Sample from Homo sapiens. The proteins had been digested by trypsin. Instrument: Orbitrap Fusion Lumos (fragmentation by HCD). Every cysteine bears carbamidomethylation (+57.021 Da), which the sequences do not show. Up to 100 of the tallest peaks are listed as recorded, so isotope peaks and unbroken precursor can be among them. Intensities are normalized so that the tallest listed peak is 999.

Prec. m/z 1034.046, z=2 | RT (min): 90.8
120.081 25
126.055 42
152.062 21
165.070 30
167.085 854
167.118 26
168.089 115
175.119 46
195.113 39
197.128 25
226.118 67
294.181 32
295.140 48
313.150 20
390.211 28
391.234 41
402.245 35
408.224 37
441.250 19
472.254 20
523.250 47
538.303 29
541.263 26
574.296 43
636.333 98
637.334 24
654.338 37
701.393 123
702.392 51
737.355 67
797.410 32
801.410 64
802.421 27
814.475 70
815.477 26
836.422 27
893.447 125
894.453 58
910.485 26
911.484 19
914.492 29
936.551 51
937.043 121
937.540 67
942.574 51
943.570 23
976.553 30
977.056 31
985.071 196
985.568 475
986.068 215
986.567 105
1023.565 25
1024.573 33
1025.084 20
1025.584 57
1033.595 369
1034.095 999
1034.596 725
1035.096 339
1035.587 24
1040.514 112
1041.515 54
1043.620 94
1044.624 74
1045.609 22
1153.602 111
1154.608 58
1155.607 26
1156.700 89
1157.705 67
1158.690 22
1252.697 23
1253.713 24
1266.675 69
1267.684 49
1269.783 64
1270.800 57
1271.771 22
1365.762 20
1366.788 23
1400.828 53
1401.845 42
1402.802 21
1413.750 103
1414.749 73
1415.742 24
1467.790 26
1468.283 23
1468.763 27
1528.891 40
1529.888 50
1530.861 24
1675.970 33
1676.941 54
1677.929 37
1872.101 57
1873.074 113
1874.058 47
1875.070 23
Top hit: [Formyl]-VTPQSLFILFGVYGDVQR [highly likely]
Modifications: formylation on the N-terminus
Chemical formula: C97H147N23O27
Calculated monoisotopic mass: 2066.0837 Da
Explained intensity: 18%
Cleavages seen: 11 of 17
Precursor neutral mass: 2066.077 Da
What each peak is:
175.12 y1
402.25 y3
574.30 y5
737.36 y6
836.42 y7
893.45 y8
1040.51 y9
1153.60 y10
1266.68 y11
1413.75 y12
541.26 b5
654.34 b6
801.41 b7
914.49 b8
523.25 b5-H2O
636.33 b6-H2O
295.14 internal PQS-H2O
313.15 internal PQS
120.08 immonium F
637.33 b6-H2O 13C
802.42 b7 13C
894.45 y8 13C
1041.52 y9 13C
1154.61 y10 13C
1155.61 y10 13C2
1267.68 y11 13C
1414.75 y12 13C
1415.74 y12 13C2